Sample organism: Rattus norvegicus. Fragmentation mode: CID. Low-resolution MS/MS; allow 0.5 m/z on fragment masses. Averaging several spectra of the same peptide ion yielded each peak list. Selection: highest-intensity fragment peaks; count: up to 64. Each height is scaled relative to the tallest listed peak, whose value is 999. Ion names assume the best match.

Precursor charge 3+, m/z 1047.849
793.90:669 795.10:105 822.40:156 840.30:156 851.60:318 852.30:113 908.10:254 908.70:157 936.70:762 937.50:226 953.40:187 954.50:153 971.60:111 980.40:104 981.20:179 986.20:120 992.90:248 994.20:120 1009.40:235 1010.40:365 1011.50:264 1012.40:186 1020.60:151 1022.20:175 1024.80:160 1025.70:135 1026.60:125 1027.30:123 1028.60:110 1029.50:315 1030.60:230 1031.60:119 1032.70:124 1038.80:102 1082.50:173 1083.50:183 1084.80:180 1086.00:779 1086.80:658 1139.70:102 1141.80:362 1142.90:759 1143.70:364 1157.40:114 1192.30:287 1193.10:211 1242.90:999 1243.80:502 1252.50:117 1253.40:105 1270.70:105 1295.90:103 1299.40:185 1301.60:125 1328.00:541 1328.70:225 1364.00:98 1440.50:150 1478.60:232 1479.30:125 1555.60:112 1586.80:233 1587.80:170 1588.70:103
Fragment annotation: 1586.80 -> y14; 793.90 -> y14++; 851.60 -> y15++ +D; 908.10 -> y16++ +L; 936.70 -> y17++ +G; 992.90 -> y18++ +L; 1086.00 -> y20++ +GE; 1142.90 -> y21++ +I; 1192.30 -> y22++ +V; 1242.90 -> y23++ +T; 1299.40 -> y24++ +I; 1328.00 -> y25++ +G; 1478.60 -> y28++ +DDA; 971.60 -> b10; 1028.60 -> b11 +G; 1157.40 -> b12 +E; 1270.70 -> b13 +L; 1301.60 -> y11-H2O; 953.40 -> b10-H2O; 1587.80 -> y14 iso1
First choice: SVDDAGITVIGELGLDPGLDHM[Oxidation]LAMETIDK
Conf.: 0.75
Lower-ranked matches: SVDDAGITVIGELGLDPGLDHMLAM[Oxidation]ETIDK (0.15)
The peaks do not settle the modification site.
Protein match: Alpha-aminoadipic semialdehyde synthase, mitochondrial (Aass, A2VCW9)
Position in protein: 589-618
Organism: Rattus norvegicus